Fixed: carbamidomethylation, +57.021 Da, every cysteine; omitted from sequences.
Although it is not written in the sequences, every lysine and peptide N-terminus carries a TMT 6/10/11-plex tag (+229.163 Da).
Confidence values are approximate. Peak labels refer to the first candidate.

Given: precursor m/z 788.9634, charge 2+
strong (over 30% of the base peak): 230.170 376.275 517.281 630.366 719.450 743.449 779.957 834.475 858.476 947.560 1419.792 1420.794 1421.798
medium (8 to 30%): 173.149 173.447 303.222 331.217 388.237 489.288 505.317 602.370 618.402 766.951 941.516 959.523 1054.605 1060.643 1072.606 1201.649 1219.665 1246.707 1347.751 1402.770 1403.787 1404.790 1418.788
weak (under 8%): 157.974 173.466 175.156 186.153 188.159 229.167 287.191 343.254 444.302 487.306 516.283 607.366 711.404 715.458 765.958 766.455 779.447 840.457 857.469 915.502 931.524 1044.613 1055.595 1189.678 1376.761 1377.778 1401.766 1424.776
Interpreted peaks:
376.275	y1
505.317	y2
618.402	y3
719.450	y4
834.475	y5
947.560	y6
1060.643	y7
1189.678	y8
1246.707	y9
331.217	b1
388.237	b2
517.281	b3
630.366	b4
743.449	b5
858.476	b6
959.523	b7
1072.606	b8
1201.649	b9
487.306	y2-H2O
941.516	b7-H2O
1054.605	b8-H2O
303.222	a1
489.288	a3
602.370	a4
715.458	a5
931.524	a7
1044.613	a8
779.957	precursor-H2O(2+)
230.170	cleaved tag
Hits: {"TGELIDTIEK": "99%"}
Chemical formula: C64[13C]8H123N13[15N]2O23 | Theoretical neutral mass: 1575.9125 Da | Mass error: -0.2 ppm | Matched intensity: 68% | Bond coverage: 9 of 9 | Residues whose order the peaks leave open: none

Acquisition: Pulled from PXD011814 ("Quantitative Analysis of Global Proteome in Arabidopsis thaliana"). In terms of species, the sample is from Arabidopsis thaliana. Quantitative proteomics of Arabidopsis thaliana seedlings comparing the gr1 mutant with wild type. Samples were TMT 6-plex labelled, pooled and fractionated by high pH reverse-phase HPLC, so each run is one fraction of the mixed sample. Digestion of the proteins employed trypsin. Instrument = Q Exactive; fragmentation = HCD.